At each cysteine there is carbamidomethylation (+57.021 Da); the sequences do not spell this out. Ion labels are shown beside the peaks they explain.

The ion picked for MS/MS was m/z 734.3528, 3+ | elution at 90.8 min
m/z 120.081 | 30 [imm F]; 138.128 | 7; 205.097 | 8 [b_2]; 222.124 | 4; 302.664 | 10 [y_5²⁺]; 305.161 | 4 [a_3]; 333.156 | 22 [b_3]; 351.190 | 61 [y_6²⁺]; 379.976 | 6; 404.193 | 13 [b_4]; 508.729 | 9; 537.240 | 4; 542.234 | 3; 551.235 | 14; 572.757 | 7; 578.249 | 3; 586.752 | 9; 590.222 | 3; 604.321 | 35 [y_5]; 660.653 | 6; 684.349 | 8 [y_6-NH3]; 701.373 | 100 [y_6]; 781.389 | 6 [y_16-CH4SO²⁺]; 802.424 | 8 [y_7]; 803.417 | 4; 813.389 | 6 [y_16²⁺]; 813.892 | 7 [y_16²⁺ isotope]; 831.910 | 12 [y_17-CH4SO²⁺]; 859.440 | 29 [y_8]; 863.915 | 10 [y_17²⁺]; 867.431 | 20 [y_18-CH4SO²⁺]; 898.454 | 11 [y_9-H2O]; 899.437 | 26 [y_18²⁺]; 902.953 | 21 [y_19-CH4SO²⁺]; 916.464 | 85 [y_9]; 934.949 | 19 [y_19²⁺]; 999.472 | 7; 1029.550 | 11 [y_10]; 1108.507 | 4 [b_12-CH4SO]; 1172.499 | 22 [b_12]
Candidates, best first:
  FGQAATM[Oxidation]EGIGAIGGTPPAFNR, carrying a sodium ion in place of a proton (+21.982 Da) at an undetermined site - high, 90%
Protein: Non-POU domain-containing octamer-binding protein (NONO, Q15233); Taxon: Homo sapiens; Precursor neutral mass: 2200.037 Da

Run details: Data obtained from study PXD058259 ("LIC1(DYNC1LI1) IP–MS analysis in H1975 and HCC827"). Sample origin: Homo sapiens. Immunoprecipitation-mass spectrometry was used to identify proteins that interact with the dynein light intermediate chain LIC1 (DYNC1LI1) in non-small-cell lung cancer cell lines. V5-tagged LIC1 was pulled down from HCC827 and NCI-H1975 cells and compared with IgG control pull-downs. Recorded for this sample: strain: NCI-H1975; material: cell lysate immunoprecipitate; extract: anti-V5 immunoprecipitation, in-gel digest. Protease for the digest: trypsin. Fragmentation was carried out by HCD.